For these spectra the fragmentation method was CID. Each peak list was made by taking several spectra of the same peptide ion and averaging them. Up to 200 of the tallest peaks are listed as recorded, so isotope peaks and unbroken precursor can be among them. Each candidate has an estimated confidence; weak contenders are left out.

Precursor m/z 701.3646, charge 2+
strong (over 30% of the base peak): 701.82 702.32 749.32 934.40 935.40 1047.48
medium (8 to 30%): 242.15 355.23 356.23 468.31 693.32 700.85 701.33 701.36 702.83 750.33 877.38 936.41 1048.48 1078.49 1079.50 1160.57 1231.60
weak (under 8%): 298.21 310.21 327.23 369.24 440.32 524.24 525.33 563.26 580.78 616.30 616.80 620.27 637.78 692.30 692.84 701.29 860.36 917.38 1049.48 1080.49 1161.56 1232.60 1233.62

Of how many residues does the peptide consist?
The peptide is 14 residues long.

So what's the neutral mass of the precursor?
1400.715 Da; that is (m/z − 1.00728) times 2.

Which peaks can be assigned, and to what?
563.26 (y5) | 692.30 (y6 +E) | 749.32 (y7 +G) | 877.38 (y8 +Q) | 934.40 (y9 +G) | 1047.48 (y10 +L) | 524.24 (y10(2+)) | 1160.57 (y11 +L) | 580.78 (y11(2+)) | 1231.60 (y12 +A) | 616.30 (y12(2+)) | 242.15 (b3 +AVA) | 355.23 (b4 +L) | 468.31 (b5 +L) | 525.33 (b6 +G) | 860.36 (y8-NH3) | 917.38 (y9-NH3) | 327.23 (a4) | 440.32 (a5) | 692.84 (prec-NH3(2+)) | 701.36 (prec(2+)) | 298.21 (internal-ALL) | 356.23 (b4+i) | 616.80 (y12(2+)+i) | 750.33 (y7+i) | 935.40 (y9+i) | 936.41 (y9+2i) | 1048.48 (y10+i) | 1049.48 (y10+2i) | 1161.56 (y11+i) | 1232.60 (y12+i) | 1233.62 (y12+2i)

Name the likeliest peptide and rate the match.
AVALLGQGESEEAK
Estimated confidence: 99%
Alternative assignments: nothing close

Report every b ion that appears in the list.
b3, b4, b5 and b6.